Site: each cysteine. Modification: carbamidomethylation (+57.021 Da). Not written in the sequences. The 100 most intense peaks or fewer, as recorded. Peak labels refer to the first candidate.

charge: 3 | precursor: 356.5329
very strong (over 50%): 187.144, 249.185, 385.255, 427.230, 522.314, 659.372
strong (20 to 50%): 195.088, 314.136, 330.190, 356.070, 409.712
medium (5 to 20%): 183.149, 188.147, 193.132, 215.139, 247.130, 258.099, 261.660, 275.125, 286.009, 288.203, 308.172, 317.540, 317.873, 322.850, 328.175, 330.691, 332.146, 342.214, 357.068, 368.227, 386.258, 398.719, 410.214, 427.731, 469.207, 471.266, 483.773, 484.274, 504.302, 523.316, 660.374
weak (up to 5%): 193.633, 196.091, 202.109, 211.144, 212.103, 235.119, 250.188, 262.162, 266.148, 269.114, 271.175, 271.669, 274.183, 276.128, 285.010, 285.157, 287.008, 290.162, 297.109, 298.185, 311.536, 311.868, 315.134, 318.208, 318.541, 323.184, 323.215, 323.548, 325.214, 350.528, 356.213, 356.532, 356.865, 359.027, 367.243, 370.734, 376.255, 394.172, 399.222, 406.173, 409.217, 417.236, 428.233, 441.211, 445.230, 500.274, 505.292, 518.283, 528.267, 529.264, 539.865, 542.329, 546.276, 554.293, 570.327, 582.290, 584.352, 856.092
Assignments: y2 +IR 288.20 | y3 +P 385.26 | y3(2+) 193.13 | y4 +H 522.31 | y4(2+) 261.66 | y5 +H 659.37 | y5(2+) 330.19 | y6(2+) +H 398.72 | y6(3+) 266.15 | y7(2+) +G 427.23 | y7(3+) 285.16 | y8(2+) +L 483.77 | y8(3+) 322.85 | b2 +TL 215.14 | b4 +GH 409.22 | b5 +H 546.28 | y2-17 271.18 | y3-18 367.24 | y3-17 368.23 | y4-18 504.30 | y4-17 505.29 | b5-18 528.27 | a2 187.14 | a5 518.28 | prec-18(3+) 350.53 | prec(3+) 356.53 | internal-PI-28 183.15 | internal-GH 195.09 | internal-PI 211.14 | internal-HP 235.12 | internal-HH-28 247.13 | internal-HH 275.13 | internal-LGH 308.17 | internal-GHH 332.15 | internal-LGHH 445.23 | internal-GHHH 469.21 | a2+i 188.15 | y3(2+)+i 193.63 | internal-GH+i 196.09 | y4(2+)+i 262.16 | internal-HH+i 276.13 | y8(3+)+i 323.18 | y5(2+)+i 330.69 | prec(3+)+i 356.87 | y3+i 386.26 | y6(2+)+i 399.22 | y7(2+)+i 427.73 | y7(2+)+2i 428.23 | y8(2+)+i 484.27 | y4+i 523.32 | y5+i 660.37
Sequences that fit:
- TLGHHHPIR: 99%
Chemical formula: C47H74N18O11; Monoisotopic mass: 1066.5784 Da; Precursor error: -1.5 ppm; Matched intensity: 69%; Backbone bonds with an ion: 7 of 8; Source protein: Semaphorin-3A (SEMA3A, Q14563); Location: 204-212; Measured neutral mass: 1066.577 Da; Residues whose order the peaks leave open: I8-R9

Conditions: The origin of the sample is Homo sapiens. Experimental condition: material: exosomes (extracellular vesicles) from AML blasts; clinical group: acute myeloid leukemia; method: LC-MS/MS, Q Exactive. Protease: trypsin. Ion dissociation was performed by HCD.